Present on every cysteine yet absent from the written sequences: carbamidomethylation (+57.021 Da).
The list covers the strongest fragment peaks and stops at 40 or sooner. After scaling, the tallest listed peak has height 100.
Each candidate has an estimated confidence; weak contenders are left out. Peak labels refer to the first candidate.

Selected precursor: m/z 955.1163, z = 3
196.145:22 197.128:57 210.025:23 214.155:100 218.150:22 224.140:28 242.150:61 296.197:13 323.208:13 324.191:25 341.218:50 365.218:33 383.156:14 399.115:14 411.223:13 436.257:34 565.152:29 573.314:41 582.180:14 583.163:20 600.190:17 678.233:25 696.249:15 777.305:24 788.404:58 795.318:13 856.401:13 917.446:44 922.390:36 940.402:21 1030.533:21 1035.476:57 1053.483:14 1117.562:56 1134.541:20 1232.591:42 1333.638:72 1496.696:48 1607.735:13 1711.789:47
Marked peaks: 218.15: y2+ +AK, 365.22: y3+ +F, 436.26: y4+ +A, 573.31: y5+ +H, 788.40: y7+ +SQ, 917.45: y8+ +E, 1030.53: y9+ +L, 1117.56: y10+ +S, 1232.59: y11+ +D, 1333.64: y12+ +T, 1496.70: y13+ +Y, 1711.79: y15+ +SQ, 856.40: y15++, 324.19: b3+ +[Gln->pyro-Glu]-QLV, 411.22: b4+ +S, 940.40: b9+, 1053.48: b10+ +L, 1607.74: y14-NH3+, 922.39: b9-H2O+, 1035.48: b10-H2O+, 1134.54: b11-H2O+, 197.13: a2+, 296.20: a3+
Plausible peptides:
  [Gln->pyro-Glu]-QLVSNENGDLVSQYTDSLESQHAFAK (99%)
Modified residues: cyclisation to pyroglutamate on the N-terminus; Molecular formula: C123H187N33O46; Monoisotopic mass: 2862.3308 Da; Mass error: -1.3 ppm; Matched intensity: 62%; Backbone bonds with an ion: 16 of 25; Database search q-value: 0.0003; Protein's organism: Salmo salar; Neutral mass: 2862.327 Da

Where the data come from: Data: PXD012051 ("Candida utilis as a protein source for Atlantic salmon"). Derived from Salmo salar. Plasma diluted to 40 µg protein, in-solution trypsin digestion, ZipTip C18 cleanup; nanoLC on 50 cm Acclaim PepMap C18 coupled to Q Exactive, DDA top-10 HCD, label-free MS1 quantification with MaxQuant. Experimental condition: material: blood plasma. Protease used: trypsin. Data acquired on Q Exactive.